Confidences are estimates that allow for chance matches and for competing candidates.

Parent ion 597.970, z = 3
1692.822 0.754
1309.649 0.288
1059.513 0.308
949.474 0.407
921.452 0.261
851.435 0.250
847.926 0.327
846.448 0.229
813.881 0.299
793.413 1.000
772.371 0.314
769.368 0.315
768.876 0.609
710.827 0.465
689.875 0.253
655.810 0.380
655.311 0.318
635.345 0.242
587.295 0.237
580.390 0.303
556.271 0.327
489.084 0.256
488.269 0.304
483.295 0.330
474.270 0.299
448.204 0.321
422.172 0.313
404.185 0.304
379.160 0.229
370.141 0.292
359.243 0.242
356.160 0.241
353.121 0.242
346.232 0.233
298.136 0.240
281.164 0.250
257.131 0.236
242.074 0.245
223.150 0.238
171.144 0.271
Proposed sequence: VGVVQYSHEGTFEAIR, fairly confident
Mods: none | Molecular formula: C80H122N22O25 | Share of listed intensity explained: 38%
Assigned peaks: y3 (359.243), y5 (635.345), y7 (793.413), y9 (1059.513), y11^2 (655.311), y13^2 (768.876), y15 (1692.822), b5 (483.295), y12-17^2 (710.827), internal QYS (379.160), y11^2 iso1 (655.810)

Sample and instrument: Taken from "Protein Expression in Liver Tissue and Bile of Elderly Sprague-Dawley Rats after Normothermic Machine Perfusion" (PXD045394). The sample is from Rattus norvegicus. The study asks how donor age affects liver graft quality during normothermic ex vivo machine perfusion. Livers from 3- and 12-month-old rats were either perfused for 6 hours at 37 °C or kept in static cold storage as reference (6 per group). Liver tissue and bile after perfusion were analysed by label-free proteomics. Liver tissue homogenized and lyophilized; bile after 6 h perfusion; FASP digestion and desalting; nanoHPLC (UltiMate 3000) coupled to ESI-QTOF Impact II; ProteinScape label-free quantification, emPAI for bile. Sample conditions: strain: Sprague-Dawley; material: liver tissue. Digest: trypsin. Note that the instrument was impact II.